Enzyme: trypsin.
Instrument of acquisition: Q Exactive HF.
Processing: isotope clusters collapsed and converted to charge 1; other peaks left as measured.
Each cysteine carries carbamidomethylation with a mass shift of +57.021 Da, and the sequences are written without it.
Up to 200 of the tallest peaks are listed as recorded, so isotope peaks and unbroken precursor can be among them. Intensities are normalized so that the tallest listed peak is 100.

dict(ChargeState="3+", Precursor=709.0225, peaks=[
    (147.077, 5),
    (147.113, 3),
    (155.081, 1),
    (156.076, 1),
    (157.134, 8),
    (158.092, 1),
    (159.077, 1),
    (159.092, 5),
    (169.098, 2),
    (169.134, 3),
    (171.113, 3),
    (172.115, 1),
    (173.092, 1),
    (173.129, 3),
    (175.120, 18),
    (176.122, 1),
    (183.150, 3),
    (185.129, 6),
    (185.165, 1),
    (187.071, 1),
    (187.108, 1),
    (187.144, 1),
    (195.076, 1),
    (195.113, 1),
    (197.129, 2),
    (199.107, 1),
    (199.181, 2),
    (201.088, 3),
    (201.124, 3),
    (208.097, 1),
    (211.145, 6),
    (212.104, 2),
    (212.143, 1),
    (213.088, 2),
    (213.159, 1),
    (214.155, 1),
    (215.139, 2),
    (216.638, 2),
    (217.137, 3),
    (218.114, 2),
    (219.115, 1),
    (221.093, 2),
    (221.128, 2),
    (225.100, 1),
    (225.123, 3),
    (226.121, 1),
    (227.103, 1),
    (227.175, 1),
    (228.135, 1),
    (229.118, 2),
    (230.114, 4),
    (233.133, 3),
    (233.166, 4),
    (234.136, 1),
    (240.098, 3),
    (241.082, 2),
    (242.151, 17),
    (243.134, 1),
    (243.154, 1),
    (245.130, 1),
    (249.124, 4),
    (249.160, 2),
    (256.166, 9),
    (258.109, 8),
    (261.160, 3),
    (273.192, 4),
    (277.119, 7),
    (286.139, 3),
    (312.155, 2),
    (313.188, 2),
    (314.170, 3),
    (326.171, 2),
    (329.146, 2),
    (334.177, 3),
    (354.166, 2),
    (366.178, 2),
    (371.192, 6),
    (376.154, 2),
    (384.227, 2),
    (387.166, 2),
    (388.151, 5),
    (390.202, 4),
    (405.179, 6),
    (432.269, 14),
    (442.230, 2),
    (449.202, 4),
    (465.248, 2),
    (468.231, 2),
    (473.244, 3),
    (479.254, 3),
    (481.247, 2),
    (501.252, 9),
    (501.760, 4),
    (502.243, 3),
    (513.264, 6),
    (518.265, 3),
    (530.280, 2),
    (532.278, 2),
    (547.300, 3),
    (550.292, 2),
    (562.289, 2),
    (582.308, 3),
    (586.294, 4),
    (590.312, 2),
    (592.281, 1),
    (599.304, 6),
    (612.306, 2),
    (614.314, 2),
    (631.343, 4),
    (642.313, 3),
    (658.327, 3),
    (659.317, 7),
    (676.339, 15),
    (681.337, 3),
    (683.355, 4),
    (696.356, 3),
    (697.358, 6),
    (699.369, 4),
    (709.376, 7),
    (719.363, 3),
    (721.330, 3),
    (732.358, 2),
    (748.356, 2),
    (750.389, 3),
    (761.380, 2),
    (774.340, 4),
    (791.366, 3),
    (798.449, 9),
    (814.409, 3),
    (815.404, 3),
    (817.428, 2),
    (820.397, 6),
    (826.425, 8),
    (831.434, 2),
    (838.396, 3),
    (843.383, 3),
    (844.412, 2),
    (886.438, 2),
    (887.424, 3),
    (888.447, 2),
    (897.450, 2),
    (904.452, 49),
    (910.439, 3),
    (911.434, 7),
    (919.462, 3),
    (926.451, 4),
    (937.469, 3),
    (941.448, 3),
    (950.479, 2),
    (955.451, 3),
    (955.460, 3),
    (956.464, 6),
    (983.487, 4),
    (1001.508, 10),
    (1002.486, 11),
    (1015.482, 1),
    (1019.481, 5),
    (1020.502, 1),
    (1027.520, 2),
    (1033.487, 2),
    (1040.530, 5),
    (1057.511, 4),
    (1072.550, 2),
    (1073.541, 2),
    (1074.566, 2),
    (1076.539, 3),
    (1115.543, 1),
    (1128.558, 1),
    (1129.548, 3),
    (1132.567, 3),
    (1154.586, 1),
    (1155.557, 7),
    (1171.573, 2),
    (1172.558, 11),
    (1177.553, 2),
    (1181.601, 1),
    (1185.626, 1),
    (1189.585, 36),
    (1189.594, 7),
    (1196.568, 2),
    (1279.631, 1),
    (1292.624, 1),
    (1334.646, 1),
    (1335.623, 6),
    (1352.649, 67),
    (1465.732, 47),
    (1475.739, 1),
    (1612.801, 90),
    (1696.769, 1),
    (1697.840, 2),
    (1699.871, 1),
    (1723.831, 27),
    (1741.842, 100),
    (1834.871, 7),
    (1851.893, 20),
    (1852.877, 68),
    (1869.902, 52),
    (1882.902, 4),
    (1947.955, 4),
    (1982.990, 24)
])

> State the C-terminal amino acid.
Arginine, i.e. R.

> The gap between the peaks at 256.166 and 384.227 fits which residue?
Peak-to-peak difference 128.061; matches glutamine (Q), residue mass 128.059.

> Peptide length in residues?
18 amino acid residues.

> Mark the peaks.
175.120: y1 +R, 432.269: y3 +TR, 216.638: y3(2+), 547.300: y4 +D, 676.339: y5 +E, 791.366: y6 +D, 904.452: y7 +L, 1019.481: y8 +D, 1132.567: y9 +L, 1189.585: y10 +G, 1352.649: y11 +Y, 1465.732: y12 +L, 1612.801: y13 +F, 1741.842: y14 +E, 1869.902: y15 +Q, 1982.990: y16 +L, 1027.520: y17(2+) +A, 256.166: b3 +AAL, 384.227: b4 +Q, 513.264: b5 +E, 158.092: y1-NH3, 658.327: y5-H2O, 659.317: y5-NH3, 774.340: y6-NH3, 886.438: y7-H2O, 887.424: y7-NH3, 1115.543: y9-NH3, 1171.573: y10-H2O, 1172.558: y10-NH3, 586.294: y10-H2O(2+), 1334.646: y11-H2O, 1335.623: y11-NH3, 1723.831: y14-H2O, 1851.893: y15-H2O, 1852.877: y15-NH3, 926.451: y15-H2O(2+), 983.487: y16-NH3(2+), 919.462: b8-NH3, 157.134: int AL-CO, 171.113: int GL, 185.129: int AL, 201.124: int LD-CO, 214.155: int LQ-CO, 221.093: int YG, 229.118: int LD, 230.114: int QE-CO, 233.166: int FL-CO, 240.098: int QE-H2O, 242.151: int LQ, 249.124: int EF-CO, 258.109: int QE, 261.160: int FL, 277.119: int EF, 286.139: int GLD, 313.188: int ALQ, 334.177: int LYG, 371.192: int LQE, 387.166: int QEF-H2O, 390.202: int EFL, 405.179: int QEF, 442.230: int ALQE, 449.202: int YGLD, 481.247: int FLYG, 518.265: int LQEF, 176.122: y1+i, 243.154: int LQ+i

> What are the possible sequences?
AALQEFLYGLDLDEDTRR
Confidence: 0.99
Could also be: -

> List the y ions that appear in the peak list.
y1, y3, y4, y5, y6, y7, y8, y9, y10, y11, y12, y13, y14, y15, y16 and y17.

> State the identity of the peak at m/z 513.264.
The peak at m/z 513.264 is the ion b5, which here means the first 5 residues (AALQE), charge 1+.

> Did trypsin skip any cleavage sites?
Missed sites: 1, after R17.

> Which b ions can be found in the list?
b3, b4 and b5.